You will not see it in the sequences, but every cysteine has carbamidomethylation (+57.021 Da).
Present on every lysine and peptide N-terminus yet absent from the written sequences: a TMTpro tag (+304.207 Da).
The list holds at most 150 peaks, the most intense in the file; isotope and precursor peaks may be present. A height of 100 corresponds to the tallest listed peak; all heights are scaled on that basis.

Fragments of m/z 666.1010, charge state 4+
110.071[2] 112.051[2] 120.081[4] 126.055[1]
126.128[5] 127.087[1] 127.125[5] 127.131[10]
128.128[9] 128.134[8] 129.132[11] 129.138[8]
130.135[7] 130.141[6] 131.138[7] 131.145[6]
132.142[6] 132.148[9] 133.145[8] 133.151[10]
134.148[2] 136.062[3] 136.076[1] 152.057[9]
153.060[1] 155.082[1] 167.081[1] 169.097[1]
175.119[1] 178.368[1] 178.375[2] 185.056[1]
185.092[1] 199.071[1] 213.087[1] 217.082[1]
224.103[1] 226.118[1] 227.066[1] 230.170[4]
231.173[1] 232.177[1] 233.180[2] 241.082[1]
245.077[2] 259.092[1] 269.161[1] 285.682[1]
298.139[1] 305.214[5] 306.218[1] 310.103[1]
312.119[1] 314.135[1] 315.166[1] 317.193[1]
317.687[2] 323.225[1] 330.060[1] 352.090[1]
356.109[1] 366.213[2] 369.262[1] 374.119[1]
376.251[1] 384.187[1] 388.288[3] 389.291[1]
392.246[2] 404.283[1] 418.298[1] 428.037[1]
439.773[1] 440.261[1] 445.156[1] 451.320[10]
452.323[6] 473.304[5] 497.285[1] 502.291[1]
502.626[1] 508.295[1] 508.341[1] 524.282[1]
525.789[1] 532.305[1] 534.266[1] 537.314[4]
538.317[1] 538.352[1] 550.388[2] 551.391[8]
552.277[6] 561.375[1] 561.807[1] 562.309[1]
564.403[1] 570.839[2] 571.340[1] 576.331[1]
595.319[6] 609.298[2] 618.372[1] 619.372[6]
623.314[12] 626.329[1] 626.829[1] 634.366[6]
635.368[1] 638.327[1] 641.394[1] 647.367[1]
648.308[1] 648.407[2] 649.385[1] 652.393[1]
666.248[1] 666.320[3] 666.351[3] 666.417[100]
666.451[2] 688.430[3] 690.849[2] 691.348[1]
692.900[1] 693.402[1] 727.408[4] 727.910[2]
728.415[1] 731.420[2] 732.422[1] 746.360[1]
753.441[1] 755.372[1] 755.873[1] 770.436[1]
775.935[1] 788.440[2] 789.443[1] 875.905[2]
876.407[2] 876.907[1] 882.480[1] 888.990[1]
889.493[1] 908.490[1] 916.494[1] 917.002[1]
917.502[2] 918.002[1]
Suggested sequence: PAPAETLRPFS(+79.97)PPQGPPPPPAR
Probability correct: 0.98
Alternatives: none
Error: -1.9 ppm
Intensity explained: 39%
Assignments: 129.132 -> tag reporter | 133.151 -> tag reporter | 127.131 -> tag reporter | 128.128 -> tag reporter | 132.148 -> tag reporter | 129.138 -> tag reporter | 133.145 -> tag reporter | 128.134 -> tag reporter | 130.135 -> tag reporter | 131.138 -> tag reporter | 132.142 -> tag reporter | 130.141 -> tag reporter | 131.145 -> tag reporter | 634.366 -> y6 | 126.128 -> tag reporter | 305.214 -> intact tag | 127.125 -> tag reporter | 473.304 -> b2 | 120.081 -> imm(F) | 537.314 -> y5 | 727.408 -> b11-H3PO4(2+) | 731.420 -> y7 | 366.213 -> y7(2+) | 788.440 -> y8 | 134.148 -> tag reporter | 917.502 -> b15-H3PO4(2+) M+1 | 727.910 -> b11-H3PO4(2+) M+1 | 317.687 -> y6(2+) | 570.839 -> b8(2+) | 635.368 -> y6 M+1 | 789.443 -> y8 M+1 | 917.002 -> b15-H3PO4(2+) | 440.261 -> y4 | 775.935 -> b12-H3PO4(2+) | 175.119 -> y1 | 732.422 -> y7 M+1 | 538.317 -> y5 M+1 | 641.394 -> b4 | 269.161 -> y5(2+) | 298.139 -> PAE internal | 306.218 -> intact tag M+1 | 918.002 -> b15-H3PO4(2+) M+2 | 571.340 -> b8(2+) M+1 | 692.900 -> b10(2+) | 770.436 -> b5 | 728.415 -> b11-H3PO4(2+) M+2 | 693.402 -> b10(2+) M+1 | 916.494 -> y9

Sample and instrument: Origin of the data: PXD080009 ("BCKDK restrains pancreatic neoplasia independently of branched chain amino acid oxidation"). Organism of origin: Mus musculus. Recorded for this sample: material: pancreas tissue; extract: phosphopeptide enrichment (Fe-NTA). The proteins underwent trypsin digestion. The peptide ions were fragmented by HCD; the mass spectrometer was Orbitrap Fusion Lumos.